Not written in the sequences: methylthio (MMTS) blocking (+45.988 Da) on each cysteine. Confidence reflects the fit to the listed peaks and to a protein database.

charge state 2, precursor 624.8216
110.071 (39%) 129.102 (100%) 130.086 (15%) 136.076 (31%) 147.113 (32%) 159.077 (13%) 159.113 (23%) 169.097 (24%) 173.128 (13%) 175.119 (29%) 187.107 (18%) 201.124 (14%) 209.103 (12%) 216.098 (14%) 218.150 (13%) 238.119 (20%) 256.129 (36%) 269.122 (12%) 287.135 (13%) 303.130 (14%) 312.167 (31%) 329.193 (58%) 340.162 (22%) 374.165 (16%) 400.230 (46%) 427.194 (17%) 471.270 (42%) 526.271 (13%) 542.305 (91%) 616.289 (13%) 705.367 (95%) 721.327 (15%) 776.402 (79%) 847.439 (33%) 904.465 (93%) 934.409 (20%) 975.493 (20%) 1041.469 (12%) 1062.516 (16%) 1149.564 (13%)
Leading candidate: VSSAGAAYAAAPGR, 99%
Calculated mass: 1247.6258 Da; Share of listed intensity explained: 66%; Taxon: Diaphorina citri; Measured neutral mass: 1247.629 Da; Order taken from the database: P12-G13
Peak identities: 136.076 [immonium Y]; 159.077 [internal SA]; 159.113 [a2]; 169.097 [b2-H2O]; 175.119 [y1]; 187.107 [b2]; 216.098 [internal SAG]; 256.129 [b3-H2O]; 287.135 [internal SAGA]; 303.130 [internal SSAG]; 312.167 [y3-NH3]; 329.193 [y3]; 400.230 [y4]; 471.270 [y5]; 542.305 [y6]; 705.367 [y7]; 776.402 [y8]; 847.439 [y9]; 904.465 [y10]; 975.493 [y11]; 1149.564 [y13]

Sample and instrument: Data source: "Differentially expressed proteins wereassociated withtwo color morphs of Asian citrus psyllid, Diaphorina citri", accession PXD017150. The sample under study is from Diaphorina citri. Cleavage enzyme: trypsin. Recorded on Q Exactive.